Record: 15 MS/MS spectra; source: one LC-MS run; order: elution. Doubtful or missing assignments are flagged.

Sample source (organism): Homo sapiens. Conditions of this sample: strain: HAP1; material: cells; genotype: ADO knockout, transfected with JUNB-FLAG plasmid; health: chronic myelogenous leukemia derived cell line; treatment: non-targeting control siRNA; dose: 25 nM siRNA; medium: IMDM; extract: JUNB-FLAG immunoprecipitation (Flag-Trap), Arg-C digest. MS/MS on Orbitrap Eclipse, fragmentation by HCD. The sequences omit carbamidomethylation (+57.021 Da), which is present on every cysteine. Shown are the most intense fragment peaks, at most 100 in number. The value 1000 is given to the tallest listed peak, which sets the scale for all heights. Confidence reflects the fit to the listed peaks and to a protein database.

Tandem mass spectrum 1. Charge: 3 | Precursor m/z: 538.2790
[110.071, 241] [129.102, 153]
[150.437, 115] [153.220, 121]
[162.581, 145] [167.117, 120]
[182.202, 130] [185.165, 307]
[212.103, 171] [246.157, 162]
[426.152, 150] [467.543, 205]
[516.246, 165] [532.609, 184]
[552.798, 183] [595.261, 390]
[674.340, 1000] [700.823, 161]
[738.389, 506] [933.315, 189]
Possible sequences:
- HKNEMLRVETEAR	90%
Monoisotopic mass: 1611.8151 Da
Mass error: +0.0 ppm
Protein match: ATPase family AAA domain-containing protein 3B (ATAD3B, Q5T9A4)
Neutral mass: 1611.815 Da
Residues the ladder does not order: N3-E4, M5-E11, A12-R13
Ions assigned:
- 110.071: imm(H)
- 246.157: y2
- 532.609: p-NH3^3
- 552.798: y9^2
- 674.340: y11^2
- 738.389: y12^2

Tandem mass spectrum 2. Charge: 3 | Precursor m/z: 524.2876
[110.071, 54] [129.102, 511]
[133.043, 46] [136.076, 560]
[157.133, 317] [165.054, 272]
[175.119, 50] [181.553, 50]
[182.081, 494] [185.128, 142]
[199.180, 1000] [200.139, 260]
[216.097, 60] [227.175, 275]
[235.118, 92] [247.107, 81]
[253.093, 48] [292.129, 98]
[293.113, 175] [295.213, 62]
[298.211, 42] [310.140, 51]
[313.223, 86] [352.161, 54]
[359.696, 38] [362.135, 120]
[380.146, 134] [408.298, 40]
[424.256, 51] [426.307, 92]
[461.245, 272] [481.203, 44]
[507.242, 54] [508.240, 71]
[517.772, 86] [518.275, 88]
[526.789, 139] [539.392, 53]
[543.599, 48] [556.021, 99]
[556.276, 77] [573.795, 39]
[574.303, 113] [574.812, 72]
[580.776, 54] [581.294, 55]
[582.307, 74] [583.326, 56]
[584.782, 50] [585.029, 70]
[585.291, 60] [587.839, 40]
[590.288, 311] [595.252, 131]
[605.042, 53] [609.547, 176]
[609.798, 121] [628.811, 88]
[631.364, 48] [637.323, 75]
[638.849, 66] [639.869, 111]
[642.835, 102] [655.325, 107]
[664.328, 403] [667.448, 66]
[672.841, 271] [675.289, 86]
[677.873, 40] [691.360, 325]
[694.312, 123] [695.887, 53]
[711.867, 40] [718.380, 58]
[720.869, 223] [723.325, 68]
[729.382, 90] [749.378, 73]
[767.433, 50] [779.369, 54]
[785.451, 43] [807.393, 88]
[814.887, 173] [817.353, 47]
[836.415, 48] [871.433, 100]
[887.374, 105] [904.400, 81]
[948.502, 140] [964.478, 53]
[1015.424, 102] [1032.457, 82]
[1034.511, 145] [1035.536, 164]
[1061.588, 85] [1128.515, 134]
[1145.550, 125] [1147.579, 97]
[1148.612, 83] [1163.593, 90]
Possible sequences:
- IIAKLQSKEYSQY	99%
Monoisotopic mass: 1569.8403 Da
Mass error: +0.5 ppm
Protein match: ATP-dependent RNA helicase DHX15 (DHX15, O43143)
Neutral mass: 1569.841 Da
Residues the ladder does not order: S7-Y10
Ions assigned:
- 136.076: imm(Y)
- 182.081: y1
- 199.180: a2
- 227.175: b2
- 292.129: y2-H2O
- 293.113: y2-NH3
- 298.211: b3
- 310.140: y2
- 313.223: IAK internal
- 380.146: y3-NH3
- 408.298: b4-H2O
- 426.307: b4
- 508.240: SKEY internal
- 518.275: p-H2O^3
- 539.392: b5
- 587.839: b10^2
- 628.811: y10-NH3^2
- 631.364: b11^2
- 637.323: y10^2
- 664.328: y11-NH3^2
- 667.448: b6
- 672.841: y11^2
- 720.869: y12-NH3^2
- 729.382: y12^2
- 887.374: y7-NH3
- 904.400: y7
- 1015.424: y8-NH3
- 1032.457: y8
- 1128.515: y9-NH3
- 1145.550: y9
Likely co-fragmented peptide: ALVDHENVISCPHLGASTKEAQSR, charge 5, m/z 524.66; its peaks: y1 175.119, b2 185.128, y4 461.245, y5 590.288, y6 718.380, b7 779.369

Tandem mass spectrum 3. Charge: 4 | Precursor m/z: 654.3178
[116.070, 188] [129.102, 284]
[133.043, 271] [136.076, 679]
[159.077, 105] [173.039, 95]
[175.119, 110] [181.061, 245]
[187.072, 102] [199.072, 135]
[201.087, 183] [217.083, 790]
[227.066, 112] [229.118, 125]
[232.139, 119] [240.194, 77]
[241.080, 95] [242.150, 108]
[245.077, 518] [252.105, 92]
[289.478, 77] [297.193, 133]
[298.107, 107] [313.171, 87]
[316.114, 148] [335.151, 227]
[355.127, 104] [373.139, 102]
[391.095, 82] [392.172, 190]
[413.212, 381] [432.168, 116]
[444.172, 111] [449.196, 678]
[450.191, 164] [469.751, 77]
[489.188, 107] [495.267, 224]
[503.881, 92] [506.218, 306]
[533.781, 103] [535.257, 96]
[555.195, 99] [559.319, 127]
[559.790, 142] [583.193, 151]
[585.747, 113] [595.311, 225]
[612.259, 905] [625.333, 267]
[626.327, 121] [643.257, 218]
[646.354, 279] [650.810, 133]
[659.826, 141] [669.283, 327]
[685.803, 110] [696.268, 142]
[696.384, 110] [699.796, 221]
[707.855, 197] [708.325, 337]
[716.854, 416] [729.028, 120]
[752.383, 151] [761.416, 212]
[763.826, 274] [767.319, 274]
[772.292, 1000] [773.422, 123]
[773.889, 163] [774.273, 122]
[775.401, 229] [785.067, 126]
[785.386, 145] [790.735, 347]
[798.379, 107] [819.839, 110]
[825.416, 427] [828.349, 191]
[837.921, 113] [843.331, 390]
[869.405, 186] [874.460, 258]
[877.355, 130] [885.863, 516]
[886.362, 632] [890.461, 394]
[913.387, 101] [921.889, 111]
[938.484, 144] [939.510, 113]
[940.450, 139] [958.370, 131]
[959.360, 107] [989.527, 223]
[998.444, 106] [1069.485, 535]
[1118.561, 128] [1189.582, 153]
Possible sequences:
- DEPAKAGEAAELQDAEVESSAKSGKP	90%
Monoisotopic mass: 2613.2406 Da
Mass error: +0.6 ppm
Protein match: Opioid growth factor receptor (OGFR, Q9NZT2)
Neutral mass: 2613.242 Da
Residues the ladder does not order: D1-E2, P3-A9, Q13-D14, S19-K25
Ions assigned:
- 116.070: y1
- 217.083: a2
- 227.066: b2-H2O
- 245.077: b2
- 297.193: PAK internal
- 298.107: DAE-H2O internal
- 316.114: DAE internal
- 444.172: QDAE internal
- 495.267: y10^2
- 559.790: y11^2
- 595.311: y12^2
- 707.855: y14-H2O^2
- 716.854: y14^2
- 761.416: y8
- 790.735: y24^3
- 837.921: y16^2
- 869.405: b9
- 890.461: y9
- 940.450: b10
- 989.527: y10
- 1069.485: b11
- 1118.561: y11

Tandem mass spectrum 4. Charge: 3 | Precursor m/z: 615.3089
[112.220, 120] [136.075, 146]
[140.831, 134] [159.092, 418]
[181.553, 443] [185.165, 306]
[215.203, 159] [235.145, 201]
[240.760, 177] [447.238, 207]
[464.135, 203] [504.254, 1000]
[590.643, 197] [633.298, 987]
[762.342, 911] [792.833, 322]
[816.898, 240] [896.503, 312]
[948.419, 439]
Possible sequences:
- VLKQCGPLWEEGGSGAR	90%
Monoisotopic mass: 1842.9047 Da
Mass error: +0.1 ppm
Protein match: OTU domain-containing protein 3 (OTUD3, Q5T2D3)
Neutral mass: 1842.905 Da
Residues the ladder does not order: V1-L8, G13-R17
Ions assigned:
- 159.092: imm(W)
- 185.165: a2
- 447.238: y5
- 504.254: y6
- 633.298: y7
- 762.342: y8
- 896.503: b8
- 948.419: y9

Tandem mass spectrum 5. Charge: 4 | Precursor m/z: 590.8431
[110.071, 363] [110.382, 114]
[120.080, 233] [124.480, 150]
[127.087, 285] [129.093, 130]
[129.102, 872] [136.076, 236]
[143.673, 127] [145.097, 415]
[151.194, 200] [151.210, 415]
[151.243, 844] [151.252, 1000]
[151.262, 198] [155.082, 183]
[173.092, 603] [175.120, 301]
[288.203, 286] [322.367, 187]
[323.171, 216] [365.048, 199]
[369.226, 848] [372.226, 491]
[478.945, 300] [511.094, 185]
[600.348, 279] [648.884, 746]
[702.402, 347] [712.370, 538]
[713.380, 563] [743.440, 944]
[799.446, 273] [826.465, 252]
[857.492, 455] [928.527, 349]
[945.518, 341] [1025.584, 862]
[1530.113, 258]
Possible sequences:
- KQMVIDVLHPGKATVPKTEIR	90%
Monoisotopic mass: 2359.3410 Da
Mass error: +1.0 ppm
Protein match: Small ribosomal subunit protein eS24 (RPS24, P62847)
Neutral mass: 2359.343 Da
Residues the ladder does not order: K1-I5, D6-H9, P10-V15, P16-E19
Ions assigned:
- 110.071: imm(H)
- 120.080: b2-H2O^2
- 175.120: y1
- 288.203: y2
- 372.226: y6^2
- 600.348: b5
- 648.884: y12^2
- 743.440: y6
- 928.527: y17-H2O^2

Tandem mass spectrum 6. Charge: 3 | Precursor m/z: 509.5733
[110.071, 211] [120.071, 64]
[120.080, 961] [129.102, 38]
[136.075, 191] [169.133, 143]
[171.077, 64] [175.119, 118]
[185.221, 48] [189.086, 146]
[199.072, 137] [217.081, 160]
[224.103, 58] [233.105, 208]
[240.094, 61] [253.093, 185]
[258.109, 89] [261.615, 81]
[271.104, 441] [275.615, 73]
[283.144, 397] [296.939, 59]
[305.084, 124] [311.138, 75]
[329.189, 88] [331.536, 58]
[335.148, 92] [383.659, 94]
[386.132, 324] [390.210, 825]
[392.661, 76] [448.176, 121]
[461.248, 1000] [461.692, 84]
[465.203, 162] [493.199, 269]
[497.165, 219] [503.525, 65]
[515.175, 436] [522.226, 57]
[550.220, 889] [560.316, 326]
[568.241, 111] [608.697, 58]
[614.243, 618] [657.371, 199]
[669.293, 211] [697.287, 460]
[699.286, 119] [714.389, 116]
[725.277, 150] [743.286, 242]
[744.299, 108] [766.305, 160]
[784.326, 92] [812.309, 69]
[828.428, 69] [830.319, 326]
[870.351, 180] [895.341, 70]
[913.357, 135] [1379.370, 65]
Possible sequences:
- FYEQMNGPVAGASR	99%
Monoisotopic mass: 1525.6984 Da
Mass error: -0.2 ppm
Protein match: Elongation factor 1-delta (EEF1D, P29692)
Neutral mass: 1525.698 Da
Residues the ladder does not order: F1-Y2, E3-Q4, G11-S13
Ions assigned:
- 120.080: imm(F)
- 136.075: imm(Y)
- 175.119: y1
- 258.109: EQ internal
- 283.144: a2
- 311.138: b2
- 329.189: y7^2
- 390.210: y4
- 461.248: y5
- 550.220: b4-H2O
- 560.316: y6
- 568.241: b4
- 657.371: y7
- 699.286: b5
- 714.389: y8
- 828.428: y9
- 870.351: b7

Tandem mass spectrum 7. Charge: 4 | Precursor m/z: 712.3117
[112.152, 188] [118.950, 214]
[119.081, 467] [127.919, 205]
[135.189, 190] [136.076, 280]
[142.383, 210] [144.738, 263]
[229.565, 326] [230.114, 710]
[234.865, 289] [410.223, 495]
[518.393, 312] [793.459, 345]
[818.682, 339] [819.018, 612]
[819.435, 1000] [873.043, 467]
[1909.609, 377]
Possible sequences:
- TQYSCYCCKLSM(+15.99)KEGDPAIYAER	60%
Neutral mass: 2845.218 Da
Ions assigned:
- 136.076: imm(Y)
- 230.114: b2
- 410.223: y7^2
- 818.682: y20^3
- 819.018: y20^3 13C
- 819.435: y7
- 873.043: y21^3

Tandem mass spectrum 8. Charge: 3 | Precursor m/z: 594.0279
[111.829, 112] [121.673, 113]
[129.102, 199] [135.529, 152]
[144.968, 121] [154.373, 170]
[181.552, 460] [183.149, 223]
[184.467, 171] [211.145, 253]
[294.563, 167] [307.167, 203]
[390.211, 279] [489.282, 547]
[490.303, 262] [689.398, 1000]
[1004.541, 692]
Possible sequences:
- KKPLPLVSDLSLVQSR	90%
Monoisotopic mass: 1779.0618 Da
Mass error: +0.0 ppm
Protein match: Protein unc-13 homolog B (UNC13B, O14795)
Neutral mass: 1779.062 Da
Residues the ladder does not order: P3-V7, S8-L10, S11-L12, Q14-R16
Ions assigned:
- 129.102: b2^2
- 183.149: PL-CO internal
- 211.145: PL internal
- 390.211: y3
- 489.282: y4
- 689.398: y6
- 1004.541: y9

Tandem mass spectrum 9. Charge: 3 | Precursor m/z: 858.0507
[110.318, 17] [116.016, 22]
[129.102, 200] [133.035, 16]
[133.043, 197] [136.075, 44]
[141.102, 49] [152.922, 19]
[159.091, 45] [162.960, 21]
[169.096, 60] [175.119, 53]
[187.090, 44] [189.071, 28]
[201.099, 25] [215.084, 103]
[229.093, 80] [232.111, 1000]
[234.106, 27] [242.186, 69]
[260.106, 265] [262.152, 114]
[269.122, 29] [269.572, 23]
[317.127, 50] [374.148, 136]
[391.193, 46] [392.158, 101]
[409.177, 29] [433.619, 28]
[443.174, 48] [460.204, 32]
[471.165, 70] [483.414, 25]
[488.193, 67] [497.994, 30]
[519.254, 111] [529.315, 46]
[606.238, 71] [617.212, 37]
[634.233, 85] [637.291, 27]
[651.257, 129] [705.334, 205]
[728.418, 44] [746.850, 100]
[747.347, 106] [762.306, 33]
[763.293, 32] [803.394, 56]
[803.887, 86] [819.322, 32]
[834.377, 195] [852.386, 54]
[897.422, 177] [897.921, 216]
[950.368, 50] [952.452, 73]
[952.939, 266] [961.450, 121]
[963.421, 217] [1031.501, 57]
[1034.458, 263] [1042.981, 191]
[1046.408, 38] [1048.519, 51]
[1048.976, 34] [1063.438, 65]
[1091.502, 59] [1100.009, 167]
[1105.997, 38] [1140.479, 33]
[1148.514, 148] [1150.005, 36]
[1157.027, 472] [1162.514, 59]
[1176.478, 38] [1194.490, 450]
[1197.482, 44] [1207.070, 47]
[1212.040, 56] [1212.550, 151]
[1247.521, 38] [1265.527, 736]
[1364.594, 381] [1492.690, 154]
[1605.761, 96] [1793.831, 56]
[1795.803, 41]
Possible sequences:
- CVNNYQGMLKVACAEEWQESR	99%
Monoisotopic mass: 2571.1305 Da
Mass error: -0.1 ppm
Protein match: TIP41-like protein (TIPRL, O75663)
Neutral mass: 2571.130 Da
Residues the ladder does not order: C1-V2, G7-M8
Ions assigned:
- 133.043: a1
- 136.075: imm(Y)
- 159.091: imm(W)
- 175.119: y1
- 189.071: GM internal
- 201.099: NN-CO internal
- 229.093: NN internal
- 232.111: a2
- 242.186: LK internal
- 260.106: b2
- 262.152: y2
- 317.127: QGM internal
- 374.148: b3
- 391.193: y3
- 392.158: NNY internal
- 409.177: y6-NH3^2
- 471.165: b4-NH3
- 488.193: b4
- 519.254: y4
- 634.233: b5-NH3
- 651.257: b5
- 705.334: y5
- 746.850: y12^2
- 747.347: y12^2 13C
- 803.394: y13^2
- 834.377: y6
- 852.386: p-NH3^3
- 897.422: y15^2
- 897.921: y15^2 13C
- 952.452: y16-H2O^2
- 952.939: y16-NH3^2
- 961.450: y16^2
- 963.421: y7
- 1034.458: y8
- 1042.981: y17^2
- 1063.438: b9-NH3
- 1100.009: y18^2
- 1148.514: y19-NH3^2
- 1157.027: y19^2
- 1176.478: y9-H2O
- 1194.490: y9
- 1247.521: y10-H2O
- 1265.527: y10
- 1364.594: y11
- 1492.690: y12
- 1605.761: y13
- 1793.831: y15

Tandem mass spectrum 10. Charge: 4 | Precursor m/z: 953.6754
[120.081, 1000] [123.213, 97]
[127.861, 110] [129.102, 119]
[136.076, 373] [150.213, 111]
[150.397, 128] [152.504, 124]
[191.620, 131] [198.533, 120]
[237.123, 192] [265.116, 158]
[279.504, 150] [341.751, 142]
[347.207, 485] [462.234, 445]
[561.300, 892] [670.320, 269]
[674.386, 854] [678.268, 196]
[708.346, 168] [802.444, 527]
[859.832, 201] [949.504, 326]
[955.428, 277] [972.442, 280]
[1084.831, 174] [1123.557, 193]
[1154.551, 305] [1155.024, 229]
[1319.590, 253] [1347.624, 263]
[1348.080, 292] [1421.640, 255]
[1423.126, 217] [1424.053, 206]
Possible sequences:
- YTNKYSSQFGGGSQYAYFHEEDESSFQLVDTAR	90%
Monoisotopic mass: 3810.6710 Da
Mass error: +0.4 ppm
Protein match: Eukaryotic translation initiation factor 3 subunit D (EIF3D, O15371)
Neutral mass: 3810.672 Da
Residues the ladder does not order: Y1-T2, N3-Y5, S6-Q8, F9-Y17, F18-E23, T31-R33
Ions assigned:
- 120.081: imm(F)
- 136.076: imm(Y)
- 237.123: a2
- 265.116: b2
- 347.207: y3
- 462.234: y4
- 561.300: y5
- 670.320: b5
- 674.386: y6
- 802.444: y7
- 949.504: y8
- 955.428: y16^2
- 972.442: b8
- 1123.557: y10

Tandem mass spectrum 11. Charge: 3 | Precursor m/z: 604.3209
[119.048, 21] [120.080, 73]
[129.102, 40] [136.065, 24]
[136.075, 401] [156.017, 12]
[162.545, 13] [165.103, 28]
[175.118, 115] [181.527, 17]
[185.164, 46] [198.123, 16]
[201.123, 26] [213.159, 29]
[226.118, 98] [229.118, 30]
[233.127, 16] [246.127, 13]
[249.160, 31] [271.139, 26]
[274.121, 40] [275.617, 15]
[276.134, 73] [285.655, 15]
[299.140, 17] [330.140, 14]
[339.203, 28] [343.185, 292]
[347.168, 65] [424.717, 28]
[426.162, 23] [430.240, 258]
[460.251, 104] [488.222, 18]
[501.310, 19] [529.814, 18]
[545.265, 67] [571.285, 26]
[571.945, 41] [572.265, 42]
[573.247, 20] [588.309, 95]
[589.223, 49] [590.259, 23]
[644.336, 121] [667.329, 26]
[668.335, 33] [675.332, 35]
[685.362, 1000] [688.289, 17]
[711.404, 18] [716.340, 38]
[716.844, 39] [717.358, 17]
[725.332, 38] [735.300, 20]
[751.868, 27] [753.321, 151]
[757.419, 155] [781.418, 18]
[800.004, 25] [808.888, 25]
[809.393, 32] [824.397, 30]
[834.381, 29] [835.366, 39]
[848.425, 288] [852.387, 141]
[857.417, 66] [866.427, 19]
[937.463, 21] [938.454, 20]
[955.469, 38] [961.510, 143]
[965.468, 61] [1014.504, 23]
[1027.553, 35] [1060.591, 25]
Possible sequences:
- LCSGPGIVGNVLVDPSAR	90%
Monoisotopic mass: 1809.9407 Da
Mass error: +0.1 ppm
Protein match: Mannose-1-phosphate guanylyltransferase catalytic subunit beta (GMPPB, Q9Y5P6)
Neutral mass: 1809.941 Da
Residues the ladder does not order: L1-C2, S3-V8, G9-N10, P15-A17
Ions assigned:
- 175.118: y1
- 246.127: a2
- 274.121: b2
- 430.240: y4
- 545.265: y5
- 644.336: y6
- 667.329: b7-H2O
- 757.419: y7
- 937.463: b10-H2O
- 955.469: b10
- 1027.553: y10
Likely co-fragmented peptide: FQAEGGYVLYPQIGDR, charge 3, m/z 604.97; its peaks: b2 276.134, b3 347.168, y4 460.251, y5 588.309, b6 590.259, y6 685.362, b7 753.321, y7 848.425, b8 852.387, y8 961.510, b9 965.468

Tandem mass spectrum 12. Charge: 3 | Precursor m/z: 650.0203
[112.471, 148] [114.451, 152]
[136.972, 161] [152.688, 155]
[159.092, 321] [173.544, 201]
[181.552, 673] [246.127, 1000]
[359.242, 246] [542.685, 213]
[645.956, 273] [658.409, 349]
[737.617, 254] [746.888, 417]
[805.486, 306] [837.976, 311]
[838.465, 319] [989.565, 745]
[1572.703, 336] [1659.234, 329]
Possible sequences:
- CINITKQTPSFWILAR	90%
Monoisotopic mass: 1947.0400 Da
Mass error: -0.5 ppm
Protein match: NEDD8-activating enzyme E1 regulatory subunit (NAE1, Q13564)
Neutral mass: 1947.039 Da
Residues the ladder does not order: C1-I2, N3-T8, P9-F11, W12-I13, L14-R16
Ions assigned:
- 159.092: imm(W)
- 246.127: a2
- 359.242: y3
- 658.409: y5
- 837.976: y14^2
- 989.565: y8

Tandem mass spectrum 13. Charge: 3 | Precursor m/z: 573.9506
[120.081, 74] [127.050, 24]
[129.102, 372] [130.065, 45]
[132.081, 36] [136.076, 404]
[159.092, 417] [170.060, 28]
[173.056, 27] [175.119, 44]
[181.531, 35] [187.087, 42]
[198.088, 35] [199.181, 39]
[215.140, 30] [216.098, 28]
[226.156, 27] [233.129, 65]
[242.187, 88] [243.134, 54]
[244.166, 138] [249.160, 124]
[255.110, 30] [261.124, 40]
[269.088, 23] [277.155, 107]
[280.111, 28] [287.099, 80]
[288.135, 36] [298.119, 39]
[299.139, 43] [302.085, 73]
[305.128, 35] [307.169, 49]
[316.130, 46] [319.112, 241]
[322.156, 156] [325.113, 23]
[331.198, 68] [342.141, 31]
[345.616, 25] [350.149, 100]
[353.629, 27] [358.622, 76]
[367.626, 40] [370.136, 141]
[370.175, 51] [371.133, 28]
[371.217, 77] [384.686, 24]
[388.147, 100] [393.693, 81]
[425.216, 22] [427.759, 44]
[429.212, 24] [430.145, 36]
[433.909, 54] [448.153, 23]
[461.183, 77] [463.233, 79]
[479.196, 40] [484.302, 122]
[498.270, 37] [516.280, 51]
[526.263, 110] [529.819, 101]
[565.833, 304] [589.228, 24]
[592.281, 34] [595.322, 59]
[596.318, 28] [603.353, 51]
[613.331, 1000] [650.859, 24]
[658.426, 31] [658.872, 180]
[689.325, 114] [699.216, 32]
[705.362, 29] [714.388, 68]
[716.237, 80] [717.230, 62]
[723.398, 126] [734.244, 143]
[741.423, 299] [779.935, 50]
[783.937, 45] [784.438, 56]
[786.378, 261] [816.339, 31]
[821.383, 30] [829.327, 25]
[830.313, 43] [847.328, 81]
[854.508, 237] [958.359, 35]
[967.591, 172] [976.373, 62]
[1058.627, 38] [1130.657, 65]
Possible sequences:
- LTAWYGELPYTYSR	99%
Monoisotopic mass: 1718.8304 Da
Mass error: -0.3 ppm
Protein match: Alpha-ketoglutarate-dependent dioxygenase alkB homolog 3 (ALKBH3, Q96Q83)
Neutral mass: 1718.830 Da
Residues the ladder does not order: L1-T2, A3-E7, Y12-S13
Ions assigned:
- 136.076: imm(Y)
- 159.092: imm(W)
- 175.119: y1
- 215.140: b2
- 384.686: y6-H2O^2
- 393.693: y6^2
- 425.216: y3
- 526.263: y4
- 689.325: y5
- 786.378: y6
- 821.383: b7

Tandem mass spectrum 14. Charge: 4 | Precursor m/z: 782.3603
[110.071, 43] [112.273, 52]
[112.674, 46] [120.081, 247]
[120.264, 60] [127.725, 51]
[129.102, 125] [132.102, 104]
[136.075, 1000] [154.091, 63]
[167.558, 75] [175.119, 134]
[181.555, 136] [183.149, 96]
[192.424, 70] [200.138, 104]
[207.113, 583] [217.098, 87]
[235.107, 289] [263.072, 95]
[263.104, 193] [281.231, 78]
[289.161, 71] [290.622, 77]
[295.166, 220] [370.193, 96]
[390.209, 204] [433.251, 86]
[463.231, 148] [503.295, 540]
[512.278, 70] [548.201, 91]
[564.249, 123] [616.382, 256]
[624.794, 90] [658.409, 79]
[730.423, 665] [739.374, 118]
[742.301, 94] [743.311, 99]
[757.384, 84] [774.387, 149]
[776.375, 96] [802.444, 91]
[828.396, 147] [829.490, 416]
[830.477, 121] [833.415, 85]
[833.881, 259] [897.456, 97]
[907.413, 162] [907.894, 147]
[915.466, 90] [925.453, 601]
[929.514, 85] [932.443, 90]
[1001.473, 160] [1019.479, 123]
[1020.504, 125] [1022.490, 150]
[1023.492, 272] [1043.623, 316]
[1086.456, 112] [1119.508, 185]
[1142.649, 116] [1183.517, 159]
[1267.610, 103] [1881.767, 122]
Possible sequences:
- FDPFGPIGTSPPGPNPDHLPPPGYDDM(+15.99)YL	90%
Monoisotopic mass: 3125.4117 Da
Mass error: +0.1 ppm
Protein match: Proteasome inhibitor PI31 subunit (PSMF1, Q92530)
Neutral mass: 3125.412 Da
Residues the ladder does not order: F1-D2, P3-G5, P6-I7, G8-T9, P11-L19, P21-M27
Ions assigned:
- 110.071: imm(H)
- 120.081: imm(F)
- 132.102: y1
- 136.075: imm(Y)
- 235.107: a2
- 263.104: b2
- 295.166: y2
- 463.231: PDHL internal
- 548.201: PGYDD internal
- 564.249: b5
- 774.387: b7
- 907.413: b18-NH3^2
- 932.443: b9
- 1001.473: b10-H2O
- 1019.479: b10
- 1086.456: y9
- 1119.508: y10-CH4SO
- 1183.517: y10

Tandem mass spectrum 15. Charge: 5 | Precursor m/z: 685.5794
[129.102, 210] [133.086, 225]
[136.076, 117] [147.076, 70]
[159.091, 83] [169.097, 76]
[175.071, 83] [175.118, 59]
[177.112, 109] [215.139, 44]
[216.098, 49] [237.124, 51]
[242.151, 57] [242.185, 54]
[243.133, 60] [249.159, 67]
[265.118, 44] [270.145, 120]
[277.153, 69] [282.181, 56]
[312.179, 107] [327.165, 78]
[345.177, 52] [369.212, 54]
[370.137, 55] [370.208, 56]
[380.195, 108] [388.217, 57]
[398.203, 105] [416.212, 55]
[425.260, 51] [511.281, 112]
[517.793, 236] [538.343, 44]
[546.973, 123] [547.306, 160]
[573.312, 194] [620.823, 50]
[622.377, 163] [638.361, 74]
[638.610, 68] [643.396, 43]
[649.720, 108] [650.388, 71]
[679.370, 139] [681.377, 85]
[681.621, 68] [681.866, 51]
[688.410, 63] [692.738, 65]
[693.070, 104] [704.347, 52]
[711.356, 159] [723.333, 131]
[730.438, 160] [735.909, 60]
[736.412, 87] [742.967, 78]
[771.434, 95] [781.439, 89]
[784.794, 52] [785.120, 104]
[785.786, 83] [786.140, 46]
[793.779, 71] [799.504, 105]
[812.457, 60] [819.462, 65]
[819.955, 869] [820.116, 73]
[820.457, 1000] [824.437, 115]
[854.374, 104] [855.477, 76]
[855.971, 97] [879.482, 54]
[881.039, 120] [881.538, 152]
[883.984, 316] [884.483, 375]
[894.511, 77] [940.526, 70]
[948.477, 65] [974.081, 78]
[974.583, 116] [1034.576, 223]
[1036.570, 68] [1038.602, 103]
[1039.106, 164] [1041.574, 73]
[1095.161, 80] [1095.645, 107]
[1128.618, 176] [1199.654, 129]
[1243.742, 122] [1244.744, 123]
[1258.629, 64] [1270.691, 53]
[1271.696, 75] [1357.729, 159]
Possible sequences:
- KDYTSGAMLTGELKKALIEVLQPLIAEHQAR	90%
Monoisotopic mass: 3422.8596 Da
Mass error: +0.3 ppm
Protein match: Tryptophan--tRNA ligase, cytoplasmic (WARS1, P23381)
Neutral mass: 3422.861 Da
Residues the ladder does not order: K1-A7, L9-T10, G11-V20, P23-L24, A26-E27, H28-A30
Ions assigned:
- 136.076: imm(Y)
- 175.118: y1
- 388.217: y10^3
- 511.281: y4
- 517.793: y9^2
- 573.312: y10-NH3^2
- 638.361: y11^2
- 711.356: y6
- 723.333: b7
- 786.140: y21^3
- 824.437: y7
- 854.374: b8
- 1034.576: y9